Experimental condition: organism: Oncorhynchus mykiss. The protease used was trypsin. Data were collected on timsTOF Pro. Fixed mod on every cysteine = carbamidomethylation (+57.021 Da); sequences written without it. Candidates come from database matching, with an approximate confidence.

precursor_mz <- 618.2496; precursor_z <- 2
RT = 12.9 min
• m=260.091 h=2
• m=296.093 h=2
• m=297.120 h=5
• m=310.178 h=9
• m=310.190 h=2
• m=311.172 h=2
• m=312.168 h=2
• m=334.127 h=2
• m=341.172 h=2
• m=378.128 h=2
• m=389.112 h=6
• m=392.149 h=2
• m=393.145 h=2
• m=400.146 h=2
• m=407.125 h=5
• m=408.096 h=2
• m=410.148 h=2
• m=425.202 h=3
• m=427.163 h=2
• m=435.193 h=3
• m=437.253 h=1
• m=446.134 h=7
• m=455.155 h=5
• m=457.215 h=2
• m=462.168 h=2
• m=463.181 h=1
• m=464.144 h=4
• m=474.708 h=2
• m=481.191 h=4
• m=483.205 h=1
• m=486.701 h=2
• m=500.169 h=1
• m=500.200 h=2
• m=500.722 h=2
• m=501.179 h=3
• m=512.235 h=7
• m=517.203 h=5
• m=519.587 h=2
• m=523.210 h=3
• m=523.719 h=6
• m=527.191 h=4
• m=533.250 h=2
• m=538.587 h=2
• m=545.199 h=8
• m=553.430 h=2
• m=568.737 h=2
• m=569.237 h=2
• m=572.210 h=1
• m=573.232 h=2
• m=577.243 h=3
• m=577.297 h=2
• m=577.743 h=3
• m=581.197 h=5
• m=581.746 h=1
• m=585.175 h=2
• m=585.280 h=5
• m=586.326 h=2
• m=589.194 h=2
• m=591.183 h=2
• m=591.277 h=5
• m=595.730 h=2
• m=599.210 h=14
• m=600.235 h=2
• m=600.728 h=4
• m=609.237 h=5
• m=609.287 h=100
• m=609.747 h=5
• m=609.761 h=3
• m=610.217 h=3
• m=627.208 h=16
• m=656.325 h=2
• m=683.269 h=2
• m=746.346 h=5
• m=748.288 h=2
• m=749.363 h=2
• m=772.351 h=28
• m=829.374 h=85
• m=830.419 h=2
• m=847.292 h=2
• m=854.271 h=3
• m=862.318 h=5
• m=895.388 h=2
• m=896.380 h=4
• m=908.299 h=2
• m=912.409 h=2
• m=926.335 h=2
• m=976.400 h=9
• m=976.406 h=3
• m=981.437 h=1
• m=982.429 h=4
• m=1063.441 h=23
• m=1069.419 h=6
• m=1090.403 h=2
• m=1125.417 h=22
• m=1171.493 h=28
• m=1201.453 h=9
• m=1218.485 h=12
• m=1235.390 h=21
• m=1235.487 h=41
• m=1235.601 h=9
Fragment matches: y2 = 310.178 | y3 = 425.202 | y4 = 512.235 | y5 = 609.287 | y6 = 772.351 | y7 = 829.374 | y8 = 976.406 | y9 = 1063.441 | b3 = 260.091 | b4 = 407.125 | b5 = 464.144 | b6 = 627.208 | y5-H2O = 591.277 | y8-CH4SO = 912.409 | b4-H2O = 389.112 | b5-CH4SO = 400.146 | b5-H2O = 446.134 | b9-CH4SO = 862.318 | a6 = 599.210 | precursor-H2O 2+ = 609.237 | precursor = 1235.487 | int(YPSD) = 463.181
Suggested sequence: GDSM[+15.9949]GYPSDYK
How sure: 0.99
Close rivals: -
Modified residues: oxidation on M4
Monoisotopic mass: 1234.4812 Da
Mass error: +2.8 ppm
Share of listed intensity explained: 56%
Measured neutral mass: 1234.485 Da
Order taken from the database: G1-D2, Y10-K11